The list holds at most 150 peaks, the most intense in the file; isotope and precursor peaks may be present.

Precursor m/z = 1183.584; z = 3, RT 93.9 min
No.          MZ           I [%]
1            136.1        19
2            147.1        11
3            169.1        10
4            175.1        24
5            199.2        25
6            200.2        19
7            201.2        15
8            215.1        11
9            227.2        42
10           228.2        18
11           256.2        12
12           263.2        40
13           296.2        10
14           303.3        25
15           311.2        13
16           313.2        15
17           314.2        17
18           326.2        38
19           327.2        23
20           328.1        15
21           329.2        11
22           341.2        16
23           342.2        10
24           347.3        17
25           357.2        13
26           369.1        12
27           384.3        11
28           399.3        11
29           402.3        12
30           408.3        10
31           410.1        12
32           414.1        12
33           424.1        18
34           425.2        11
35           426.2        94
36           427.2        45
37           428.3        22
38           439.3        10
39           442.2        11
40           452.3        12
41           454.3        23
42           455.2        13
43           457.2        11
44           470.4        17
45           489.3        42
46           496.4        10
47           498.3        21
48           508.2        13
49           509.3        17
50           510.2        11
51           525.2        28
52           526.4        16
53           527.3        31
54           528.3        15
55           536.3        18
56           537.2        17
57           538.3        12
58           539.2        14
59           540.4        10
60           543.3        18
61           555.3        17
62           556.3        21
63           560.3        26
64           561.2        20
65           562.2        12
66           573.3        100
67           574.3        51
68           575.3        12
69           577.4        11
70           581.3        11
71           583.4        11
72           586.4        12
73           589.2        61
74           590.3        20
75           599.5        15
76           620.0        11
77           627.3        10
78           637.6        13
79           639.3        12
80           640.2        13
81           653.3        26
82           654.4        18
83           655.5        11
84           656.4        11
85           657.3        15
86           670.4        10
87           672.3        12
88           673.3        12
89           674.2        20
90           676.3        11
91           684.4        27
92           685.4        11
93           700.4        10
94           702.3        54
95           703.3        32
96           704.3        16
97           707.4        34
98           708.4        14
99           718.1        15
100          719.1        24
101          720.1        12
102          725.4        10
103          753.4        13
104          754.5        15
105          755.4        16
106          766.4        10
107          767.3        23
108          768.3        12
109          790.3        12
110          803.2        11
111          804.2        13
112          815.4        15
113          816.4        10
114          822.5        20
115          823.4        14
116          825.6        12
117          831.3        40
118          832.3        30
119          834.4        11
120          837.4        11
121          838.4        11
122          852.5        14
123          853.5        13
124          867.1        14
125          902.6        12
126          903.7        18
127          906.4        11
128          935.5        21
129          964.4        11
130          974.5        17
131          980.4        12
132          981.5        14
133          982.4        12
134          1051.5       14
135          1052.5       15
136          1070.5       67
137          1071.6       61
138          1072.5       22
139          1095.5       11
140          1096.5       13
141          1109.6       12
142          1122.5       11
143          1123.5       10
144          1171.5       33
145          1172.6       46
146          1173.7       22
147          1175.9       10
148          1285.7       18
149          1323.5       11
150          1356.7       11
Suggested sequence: M[Oxidation]DYYIEPAEQTPEVQAQLAAITPASIEPESIK
Chance of being right: 90%
Other candidates: n/a
Mods: oxidation on M1; Matched intensity: 24%; Bond coverage: 11 of 31; Residues whose order the peaks leave open: M1-D2, I5-E6, P7-I21, P23-A24, I26-E27, P28-E29, S30-I31
Fragment matches:
136.1 Imm-Y
147.1 y1+
263.2 b2+
347.3 y3+
426.2 b3+
555.3 y5-H2O+
556.3 y5-NH3+
573.3 y5+
574.3 y5+ M+1
589.2 b4+
590.3 b4+ M+1
702.3 b5+ or y6+
815.4 y7+
816.4 y7+ M+1
831.3 b6+
902.6 y8+
1070.5 y10+
1171.5 y11+

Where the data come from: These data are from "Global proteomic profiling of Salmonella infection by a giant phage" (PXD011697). The sample was obtained from Salmonella phage SPN3US. The sample: material: cells; medium: M9CA medium with glucose. The protease here was trypsin. The spectra were recorded on Orbitrap Fusion Lumos. Fragment m/z values are accurate only to about 0.5.